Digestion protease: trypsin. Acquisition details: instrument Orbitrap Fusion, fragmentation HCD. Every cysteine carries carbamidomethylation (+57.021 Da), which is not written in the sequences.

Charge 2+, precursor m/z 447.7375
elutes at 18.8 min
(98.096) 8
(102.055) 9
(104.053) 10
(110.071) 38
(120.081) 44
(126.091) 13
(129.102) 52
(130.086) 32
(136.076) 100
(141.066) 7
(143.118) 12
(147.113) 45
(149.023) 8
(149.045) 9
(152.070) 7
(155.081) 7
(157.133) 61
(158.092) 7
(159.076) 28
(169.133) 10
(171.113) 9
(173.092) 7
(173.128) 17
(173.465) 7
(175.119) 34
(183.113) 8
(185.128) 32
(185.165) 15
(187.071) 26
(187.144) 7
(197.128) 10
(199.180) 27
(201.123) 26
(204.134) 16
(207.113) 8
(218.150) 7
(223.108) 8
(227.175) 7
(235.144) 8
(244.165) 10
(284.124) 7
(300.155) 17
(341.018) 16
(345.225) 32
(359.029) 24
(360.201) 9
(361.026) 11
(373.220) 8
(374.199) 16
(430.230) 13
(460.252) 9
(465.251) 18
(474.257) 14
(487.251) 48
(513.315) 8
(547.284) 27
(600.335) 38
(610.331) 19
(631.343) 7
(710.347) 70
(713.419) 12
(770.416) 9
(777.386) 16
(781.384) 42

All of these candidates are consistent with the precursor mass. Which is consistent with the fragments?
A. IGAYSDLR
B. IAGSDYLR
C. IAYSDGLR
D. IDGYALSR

C, IAYSDGLR. Ion matches (b and y): 3 for A, 4 for B, 7 for C and 2 for D.

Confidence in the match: 99%
Peaks accounted for: immonium Y 136.076 | a2 157.133 | y1-NH3 158.092 | y1 175.119 | b2 185.128 | y3 345.225 | y4 460.252 | y5 547.284 | y6 710.347 | y7 781.384